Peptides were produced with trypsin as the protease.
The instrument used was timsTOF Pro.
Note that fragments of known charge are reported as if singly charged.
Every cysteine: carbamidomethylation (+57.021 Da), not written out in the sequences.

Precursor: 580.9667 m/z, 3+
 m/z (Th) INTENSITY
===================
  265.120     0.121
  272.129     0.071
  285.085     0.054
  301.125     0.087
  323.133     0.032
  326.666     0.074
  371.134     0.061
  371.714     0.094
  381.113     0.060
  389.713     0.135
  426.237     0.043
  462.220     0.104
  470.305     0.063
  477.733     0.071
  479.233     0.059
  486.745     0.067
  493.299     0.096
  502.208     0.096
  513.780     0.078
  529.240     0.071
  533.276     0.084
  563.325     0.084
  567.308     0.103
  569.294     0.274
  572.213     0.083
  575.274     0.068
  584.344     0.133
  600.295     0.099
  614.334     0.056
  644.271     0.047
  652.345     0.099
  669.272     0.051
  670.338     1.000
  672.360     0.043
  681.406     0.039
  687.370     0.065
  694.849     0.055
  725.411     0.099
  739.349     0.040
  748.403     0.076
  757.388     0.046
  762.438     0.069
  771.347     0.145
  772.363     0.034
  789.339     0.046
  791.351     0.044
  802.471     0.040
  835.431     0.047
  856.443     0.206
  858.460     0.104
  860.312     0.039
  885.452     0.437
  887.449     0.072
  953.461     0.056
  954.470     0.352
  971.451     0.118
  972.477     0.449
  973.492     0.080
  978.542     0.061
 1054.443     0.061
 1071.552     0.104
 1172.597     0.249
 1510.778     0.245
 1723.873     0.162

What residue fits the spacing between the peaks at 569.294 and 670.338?
The difference is 101.044, which corresponds to threonine (T), residue mass 101.048.

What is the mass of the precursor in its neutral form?
The neutral mass is 1739.878 Da, from (m/z − 1.00728) × 3.

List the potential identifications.
KLLDNWDSVTSTFSK 99%

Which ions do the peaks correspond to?
y(6)-H2O^2 (326.67), b(4) (470.31), b(8)-H2O^2 (477.73), b(8)^2 (486.75), internal LDNW (529.24), b(5)-NH3 (567.31), y(5) (569.29), b(5) (584.34), y(6) (670.34), y(8) (856.44), b(7) (885.45), y(9)-H2O (953.46), b(8)-H2O (954.47), y(9) (971.45), b(8) (972.48), b(9) (1071.55), b(10) (1172.60)